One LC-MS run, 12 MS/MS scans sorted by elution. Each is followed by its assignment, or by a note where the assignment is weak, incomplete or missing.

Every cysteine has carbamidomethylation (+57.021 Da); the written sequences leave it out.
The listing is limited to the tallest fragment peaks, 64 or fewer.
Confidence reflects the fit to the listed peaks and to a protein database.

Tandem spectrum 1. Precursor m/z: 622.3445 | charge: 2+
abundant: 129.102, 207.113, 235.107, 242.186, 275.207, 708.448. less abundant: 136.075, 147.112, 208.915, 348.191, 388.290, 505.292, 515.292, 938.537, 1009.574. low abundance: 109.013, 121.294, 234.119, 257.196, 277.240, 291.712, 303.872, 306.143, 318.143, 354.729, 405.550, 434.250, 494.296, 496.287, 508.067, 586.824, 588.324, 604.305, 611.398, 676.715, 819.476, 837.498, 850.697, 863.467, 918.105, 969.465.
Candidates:
1) AYATEPHAKKK - 99%
Cleavages seen: 8 of 10 | Observed mass: 1242.674 Da
Ions assigned:
129.102,y1-H2O
136.075,imm(Y)
147.112,y1
207.113,a2
235.107,b2
257.196,y2-H2O
275.207,y2
306.143,b3
354.729,y6^2
434.250,internal-PHAK
496.287,y9-H2O^2
505.292,y9^2
586.824,y10^2
611.398,y5
708.448,y6
819.476,y7-H2O
837.498,y7
938.537,y8
969.465,b9
1009.574,y9

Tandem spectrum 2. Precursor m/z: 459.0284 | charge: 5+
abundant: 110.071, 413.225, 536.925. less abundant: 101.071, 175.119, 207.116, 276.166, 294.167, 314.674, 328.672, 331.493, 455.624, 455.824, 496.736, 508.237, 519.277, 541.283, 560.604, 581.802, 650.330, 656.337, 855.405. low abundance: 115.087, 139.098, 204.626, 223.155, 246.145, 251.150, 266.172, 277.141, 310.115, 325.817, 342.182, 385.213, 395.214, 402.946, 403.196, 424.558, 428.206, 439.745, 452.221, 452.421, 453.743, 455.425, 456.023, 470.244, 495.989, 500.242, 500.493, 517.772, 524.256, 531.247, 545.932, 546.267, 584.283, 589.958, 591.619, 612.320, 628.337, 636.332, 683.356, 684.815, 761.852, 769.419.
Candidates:
1) RHPQHLHQQHHGDAAQHTR - 99%
Cleavages seen: 15 of 18 | Observed mass: 2290.106 Da
Ions assigned:
101.071,imm(Q)
110.071,imm(H)
175.119,y1
207.116,y3^2
223.155,internal-HL-CO
251.150,internal-HL
266.172,a2
276.166,y2
277.141,b2-NH3
294.167,b2
310.115,internal-HGD
328.672,b5^2
331.493,y9^3
342.182,y6^2
385.213,b6^2
395.214,y3-H2O
413.225,y3
428.206,y8^2
453.743,b7^2
455.425,precursor-H2O^5
455.624,precursor-NH3^5
455.824,precursor-NH3^5 isotope
456.023,precursor-NH3^5 2nd isotope
496.736,y9^2
508.237,y13^3
517.772,b8^2
519.277,b4
524.256,y4-NH3
536.925,b13^3
541.283,y4
545.932,y14^3
546.267,y14^3 isotope
560.604,b14^3
581.802,b9^2
584.283,b15^3
591.619,y15^3
612.320,y5
628.337,a5
650.330,b10^2
656.337,b5
683.356,y6
684.815,y12-NH3^2
761.852,y13^2
769.419,b6
855.405,y8

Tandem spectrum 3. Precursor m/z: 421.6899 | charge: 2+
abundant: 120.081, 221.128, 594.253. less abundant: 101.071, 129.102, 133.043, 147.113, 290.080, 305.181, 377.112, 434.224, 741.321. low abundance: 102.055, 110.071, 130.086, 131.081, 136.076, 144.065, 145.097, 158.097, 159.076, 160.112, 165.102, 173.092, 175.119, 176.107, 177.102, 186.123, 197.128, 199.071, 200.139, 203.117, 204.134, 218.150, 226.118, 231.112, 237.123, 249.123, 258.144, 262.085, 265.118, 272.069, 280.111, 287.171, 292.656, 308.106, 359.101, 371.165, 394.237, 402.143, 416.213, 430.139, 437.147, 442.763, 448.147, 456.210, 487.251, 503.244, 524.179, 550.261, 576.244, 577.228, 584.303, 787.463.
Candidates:
1) TFCESAK - 99%
Cleavages seen: 6 of 6 | Observed mass: 841.365 Da
Ions assigned:
102.055,imm(E)
120.081,imm(F)
129.102,y1-H2O
130.086,y1-NH3
131.081,internal-SA-CO
133.043,imm(C(cam))
147.113,y1
159.076,internal-SA
200.139,y2-H2O
218.150,y2
221.128,a2
231.112,b2-H2O
249.123,b2
262.085,internal-CE-CO
272.069,internal-CE-H2O
280.111,internal-FC-CO
287.171,y3-H2O
290.080,internal-CE
305.181,y3
308.106,internal-FC
359.101,internal-CES-H2O
371.165,y6^2
377.112,internal-CES
416.213,y4-H2O
434.224,y4
437.147,internal-FCE
448.147,internal-CESA
524.179,internal-FCES
576.244,y5-H2O
577.228,y5-NH3
594.253,y5
741.321,y6

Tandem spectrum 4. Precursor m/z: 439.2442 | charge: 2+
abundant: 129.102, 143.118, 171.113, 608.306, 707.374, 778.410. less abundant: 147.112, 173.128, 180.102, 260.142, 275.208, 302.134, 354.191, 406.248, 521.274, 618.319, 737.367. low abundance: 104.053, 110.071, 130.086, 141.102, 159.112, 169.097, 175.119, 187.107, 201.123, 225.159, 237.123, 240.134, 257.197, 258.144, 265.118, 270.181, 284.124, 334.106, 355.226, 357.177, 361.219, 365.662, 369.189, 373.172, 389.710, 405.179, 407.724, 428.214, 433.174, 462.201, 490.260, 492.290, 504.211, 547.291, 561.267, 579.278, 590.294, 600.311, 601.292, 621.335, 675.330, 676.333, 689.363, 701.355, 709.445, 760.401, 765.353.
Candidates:
1) VAVSDMKK - 99%
Cleavages seen: 7 of 7 | Observed mass: 876.474 Da
Ions assigned:
104.053,imm(M)
129.102,y1-H2O
130.086,y1-NH3
143.118,a2
147.112,y1
159.112,internal-VS-CO
169.097,internal-VS-H2O
171.113,b2
187.107,internal-VS
240.134,internal-AVS-H2O
257.197,y2-H2O
258.144,internal-AVS
260.142,internal-MK
270.181,b3
275.208,y2
284.124,internal-VSD-H2O
302.134,internal-VSD
334.106,internal-SDM
354.191,y6^2
373.172,internal-AVSD
389.710,y7^2
406.248,y3
433.174,internal-VSDM
462.201,internal-SDMK
521.274,y4
590.294,y5-H2O
608.306,y5
689.363,y6-H2O
707.374,y6
760.401,y7-H2O
778.410,y7

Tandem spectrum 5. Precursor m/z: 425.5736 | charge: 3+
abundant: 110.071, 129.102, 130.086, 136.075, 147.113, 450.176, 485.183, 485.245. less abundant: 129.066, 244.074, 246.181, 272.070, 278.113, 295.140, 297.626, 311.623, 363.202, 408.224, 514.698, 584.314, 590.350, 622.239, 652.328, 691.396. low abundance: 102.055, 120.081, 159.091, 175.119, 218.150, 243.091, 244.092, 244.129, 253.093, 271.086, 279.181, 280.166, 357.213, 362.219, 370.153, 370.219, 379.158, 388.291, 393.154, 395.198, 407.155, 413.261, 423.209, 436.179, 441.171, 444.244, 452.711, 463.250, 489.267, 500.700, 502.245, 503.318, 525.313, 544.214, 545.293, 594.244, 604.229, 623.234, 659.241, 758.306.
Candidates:
1) RVGGDVTSDKLK - 99%
Cleavages seen: 7 of 11 | Observed mass: 1273.699 Da
Ions assigned:
120.081,b2-NH3^2
129.102,y1-H2O
130.086,y1-NH3
147.113,y1
357.213,internal-DKL
370.219,b4
388.291,y3
444.244,y8-H2O^2
485.245,b5
503.318,y4
584.314,b6
590.350,y5
691.396,y6

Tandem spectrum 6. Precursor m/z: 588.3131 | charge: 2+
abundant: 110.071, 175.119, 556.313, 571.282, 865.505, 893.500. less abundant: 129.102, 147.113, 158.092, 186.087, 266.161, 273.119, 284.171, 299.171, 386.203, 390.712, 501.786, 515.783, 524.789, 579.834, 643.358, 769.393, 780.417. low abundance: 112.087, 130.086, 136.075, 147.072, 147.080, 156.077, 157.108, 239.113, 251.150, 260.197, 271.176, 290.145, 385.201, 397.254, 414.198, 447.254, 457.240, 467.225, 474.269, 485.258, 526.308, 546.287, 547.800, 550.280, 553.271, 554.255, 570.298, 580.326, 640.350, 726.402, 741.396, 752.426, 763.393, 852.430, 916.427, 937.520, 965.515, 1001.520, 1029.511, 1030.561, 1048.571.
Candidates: not identified
Observed mass: 1174.612 Da
Seems to contain ions of: RILMEHIHK [z=2] - y1 147.113, y2 284.171, y3 397.254, b5 643.358, b6 780.417, b7 893.500, b8 1030.561

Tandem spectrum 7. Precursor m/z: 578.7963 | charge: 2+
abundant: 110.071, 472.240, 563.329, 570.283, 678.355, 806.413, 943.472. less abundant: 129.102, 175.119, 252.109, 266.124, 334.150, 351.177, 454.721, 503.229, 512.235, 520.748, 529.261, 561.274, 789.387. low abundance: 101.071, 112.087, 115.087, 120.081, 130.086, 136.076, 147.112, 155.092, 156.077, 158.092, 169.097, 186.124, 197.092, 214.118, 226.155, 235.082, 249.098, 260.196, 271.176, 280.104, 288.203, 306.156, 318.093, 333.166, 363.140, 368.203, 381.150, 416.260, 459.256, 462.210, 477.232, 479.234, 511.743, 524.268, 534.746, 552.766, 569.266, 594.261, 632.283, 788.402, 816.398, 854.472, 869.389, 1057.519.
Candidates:
1) VNHQDFQLR - 99%
Cleavages seen: 8 of 8 | Observed mass: 1155.578 Da
Ions assigned:
101.071,imm(Q)
110.071,imm(H)
112.087,imm(R-NH3)
120.081,imm(F)
158.092,y1-NH3
175.119,y1
186.124,a2
197.092,b2-NH3
214.118,b2
252.109,internal-NH
266.124,internal-HQ
271.176,y2-NH3
288.203,y2
333.166,b3-H2O
334.150,b3-NH3
351.177,b3
381.150,internal-HQD
416.260,y3
462.210,b4-NH3
472.240,y7^2
479.234,b4
520.748,y8-NH3^2
529.261,y8^2
563.329,y4
570.283,precursor-NH3^2
594.261,b5
678.355,y5
788.402,y6-H2O
789.387,y6-NH3
806.413,y6
869.389,b7
943.472,y7
1057.519,y8

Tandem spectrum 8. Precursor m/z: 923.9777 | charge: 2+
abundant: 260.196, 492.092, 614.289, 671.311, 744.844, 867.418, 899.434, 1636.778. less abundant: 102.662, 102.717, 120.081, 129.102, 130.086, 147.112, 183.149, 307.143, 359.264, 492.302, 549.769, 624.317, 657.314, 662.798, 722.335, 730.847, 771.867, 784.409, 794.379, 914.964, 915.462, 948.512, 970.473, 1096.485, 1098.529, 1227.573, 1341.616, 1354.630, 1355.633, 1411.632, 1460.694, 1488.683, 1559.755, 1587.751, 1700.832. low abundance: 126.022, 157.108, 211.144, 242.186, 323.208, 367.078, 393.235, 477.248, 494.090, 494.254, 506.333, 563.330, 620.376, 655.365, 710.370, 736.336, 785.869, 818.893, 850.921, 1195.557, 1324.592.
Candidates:
1) RHVVYEDAQENFVLK - 99%
Cleavages seen: 12 of 14 | Observed mass: 1845.941 Da
Ions assigned:
120.081,imm(F)
129.102,y1-H2O
130.086,y1-NH3
147.112,y1
242.186,y2-H2O
260.196,y2
359.264,y3
393.235,b3
492.302,b4
506.333,y4
549.769,b9^2
614.289,b10^2
620.376,y5
655.365,b5
662.798,b11-NH3^2
671.311,b11^2
736.336,b12-NH3^2
744.844,b12^2
784.409,b6
785.869,b13-NH3^2
794.379,b13^2
850.921,b14^2
899.434,b7
914.964,precursor-H2O^2
915.462,precursor-NH3^2
948.512,y8
970.473,b8
1098.529,b9
1227.573,b10
1324.592,b11-NH3
1341.616,b11
1355.633,y11
1460.694,a12
1488.683,b12
1559.755,a13
1587.751,b13
1700.832,b14

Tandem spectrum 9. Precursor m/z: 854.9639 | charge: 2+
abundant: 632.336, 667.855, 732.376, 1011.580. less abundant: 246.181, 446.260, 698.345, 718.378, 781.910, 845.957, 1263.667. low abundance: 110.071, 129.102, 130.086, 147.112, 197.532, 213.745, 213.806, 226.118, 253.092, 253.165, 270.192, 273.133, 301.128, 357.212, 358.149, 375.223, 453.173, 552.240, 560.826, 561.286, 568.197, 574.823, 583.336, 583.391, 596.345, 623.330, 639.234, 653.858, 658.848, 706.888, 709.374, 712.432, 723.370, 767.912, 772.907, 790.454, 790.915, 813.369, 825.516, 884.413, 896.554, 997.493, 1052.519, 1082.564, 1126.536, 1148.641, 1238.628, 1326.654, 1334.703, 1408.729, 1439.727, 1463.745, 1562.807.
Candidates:
1) IRLTVELADHDAEVK - 99%
Cleavages seen: 12 of 14 | Observed mass: 1707.913 Da
Ions assigned:
110.071,imm(H)
129.102,y1-H2O
130.086,y1-NH3
147.112,y1
246.181,y2
253.092,internal-DH
253.165,b2-NH3
270.192,b2
357.212,y3-H2O
375.223,y3
446.260,y4
453.173,internal-HDAE
561.286,y5
574.823,b10^2
583.391,b5
623.330,b11-H2O^2
632.336,b11^2
658.848,b12-H2O^2
667.855,b12^2
698.345,y6
712.432,b6
723.370,b13-H2O^2
732.376,b13^2
772.907,b14-H2O^2
781.910,b14^2
813.369,y7
825.516,b7
845.957,precursor-H2O^2
884.413,y8
896.554,b8
997.493,y9
1011.580,b9
1126.536,y10
1148.641,b10
1263.667,b11
1326.654,y12
1334.703,b12
1439.727,y13
1463.745,b13
1562.807,b14

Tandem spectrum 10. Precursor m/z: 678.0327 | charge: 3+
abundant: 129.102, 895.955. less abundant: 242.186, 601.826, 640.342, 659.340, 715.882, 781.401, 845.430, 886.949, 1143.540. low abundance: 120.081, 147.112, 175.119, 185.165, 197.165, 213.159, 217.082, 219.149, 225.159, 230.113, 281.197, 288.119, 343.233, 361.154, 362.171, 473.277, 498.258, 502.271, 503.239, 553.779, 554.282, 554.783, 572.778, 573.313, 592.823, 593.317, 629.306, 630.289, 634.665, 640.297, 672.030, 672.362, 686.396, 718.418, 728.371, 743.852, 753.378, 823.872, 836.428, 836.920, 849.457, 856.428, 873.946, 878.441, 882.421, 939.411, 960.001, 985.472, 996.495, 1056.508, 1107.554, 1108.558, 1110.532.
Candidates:
1) LKTQMLDQEELLASTRR - 99%
Cleavages seen: 9 of 16 | Observed mass: 2031.076 Da
Ions assigned:
175.119,y1
225.159,b2-NH3
230.113,internal-TQ
242.186,b2
343.233,b3
361.154,internal-TQM
473.277,y8^2
502.271,y4-NH3
573.313,y5-NH3
592.823,y10-H2O^2
593.317,y10-NH3^2
601.826,y10^2
659.340,y11^2
672.030,precursor-H2O^3
672.362,precursor-NH3^3
686.396,y6-NH3
715.882,y12^2
781.401,y13^2
836.428,y14-H2O^2
836.920,y14-NH3^2
845.430,y14^2
886.949,y15-H2O^2
895.955,y15^2
960.001,y16^2

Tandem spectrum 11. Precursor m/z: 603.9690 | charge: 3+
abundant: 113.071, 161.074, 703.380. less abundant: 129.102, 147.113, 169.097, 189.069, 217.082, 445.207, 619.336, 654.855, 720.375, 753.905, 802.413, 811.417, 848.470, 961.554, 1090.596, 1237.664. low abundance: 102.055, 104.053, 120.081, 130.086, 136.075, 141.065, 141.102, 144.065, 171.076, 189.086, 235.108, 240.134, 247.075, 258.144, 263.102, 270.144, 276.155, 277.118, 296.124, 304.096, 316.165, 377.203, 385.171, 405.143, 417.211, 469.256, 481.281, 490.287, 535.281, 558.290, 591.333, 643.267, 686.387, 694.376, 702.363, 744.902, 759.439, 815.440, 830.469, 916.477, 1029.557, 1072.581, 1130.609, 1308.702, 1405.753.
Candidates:
1) GMDTPAFELKETLTEK - 99%
Cleavages seen: 14 of 15 | Observed mass: 1808.885 Da
Ions assigned:
102.055,imm(E)
104.053,imm(M)
120.081,imm(F)
129.102,y1-H2O
130.086,y1-NH3
141.102,internal-PA-CO
147.113,y1
161.074,a2
169.097,internal-PA
189.069,b2
189.086,internal-DT-CO
217.082,internal-DT
247.075,internal-MD
258.144,y2-H2O
270.144,internal-TPA
276.155,y2
277.118,internal-FE
304.096,b3
316.165,internal-PAF
377.203,y3
385.171,internal-DTPA
405.143,b4
417.211,internal-TPAF
445.207,internal-PAFE
481.281,y8^2
490.287,y4
558.290,internal-PAFEL
591.333,y5
619.336,y10^2
654.855,y11^2
686.387,internal-PAFELK
694.376,y12-H2O^2
702.363,y6-H2O
703.380,y12^2
720.375,y6
744.902,y13-H2O^2
753.905,y13^2
802.413,y14-H2O^2
811.417,y14^2
848.470,y7
961.554,y8
1072.581,y9-H2O
1090.596,y9
1237.664,y10
1308.702,y11
1405.753,y12

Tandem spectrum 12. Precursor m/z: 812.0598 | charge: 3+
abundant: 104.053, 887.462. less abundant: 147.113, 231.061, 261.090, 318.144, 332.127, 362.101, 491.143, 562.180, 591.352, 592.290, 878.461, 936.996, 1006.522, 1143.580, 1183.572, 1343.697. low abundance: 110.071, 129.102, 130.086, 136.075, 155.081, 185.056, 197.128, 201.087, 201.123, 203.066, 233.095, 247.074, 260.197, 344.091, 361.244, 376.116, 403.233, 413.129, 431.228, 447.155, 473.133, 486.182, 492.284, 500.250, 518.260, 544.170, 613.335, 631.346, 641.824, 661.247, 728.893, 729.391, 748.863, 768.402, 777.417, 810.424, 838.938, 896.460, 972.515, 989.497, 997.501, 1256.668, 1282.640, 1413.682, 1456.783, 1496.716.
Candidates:
1) DDMEAVPGYLSLHQTADVMTLK - 99%
Cleavages seen: 19 of 21 | Observed mass: 2433.158 Da
Ions assigned:
104.053,imm(M)
110.071,imm(H)
129.102,y1-H2O
130.086,y1-NH3
136.075,imm(Y)
147.113,y1
155.081,internal-PG
197.128,internal-VP
201.087,internal-EA
201.123,internal-LS
203.066,a2
231.061,b2
233.095,internal-MT
247.074,internal-DM
260.197,y2
261.090,internal-ME
318.144,internal-PGY
332.127,internal-MEA
344.091,b3-H2O
361.244,y3
362.101,b3
376.116,internal-DME
431.228,internal-PGYL
447.155,internal-DMEA
473.133,b4-H2O
491.143,b4
492.284,y4
518.260,internal-PGYLS
544.170,b5-H2O
562.180,b5
591.352,y5
631.346,internal-PGYLSL
661.247,b6
728.893,y13^2
729.391,y13^2 isotope
777.417,y7
810.424,y14^2
838.938,y15^2
878.461,y8
887.462,y16^2
936.996,y17^2
972.515,y18^2
989.497,y9-NH3
1006.522,y9
1143.580,y10
1256.668,y11
1343.697,y12
1456.783,y13

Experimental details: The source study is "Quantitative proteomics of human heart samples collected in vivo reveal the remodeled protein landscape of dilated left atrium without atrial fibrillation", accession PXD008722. The sample comes from Homo sapiens. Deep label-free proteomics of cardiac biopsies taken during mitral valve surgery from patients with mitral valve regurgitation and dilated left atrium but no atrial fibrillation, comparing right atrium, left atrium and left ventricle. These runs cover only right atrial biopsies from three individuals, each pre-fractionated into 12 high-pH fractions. Recorded for this sample: material: right atrium biopsy; clinical group: mitral valve regurgitation; fraction: 8. enzyme=trypsin. Precursors were fragmented using HCD; instrument: Q Exactive.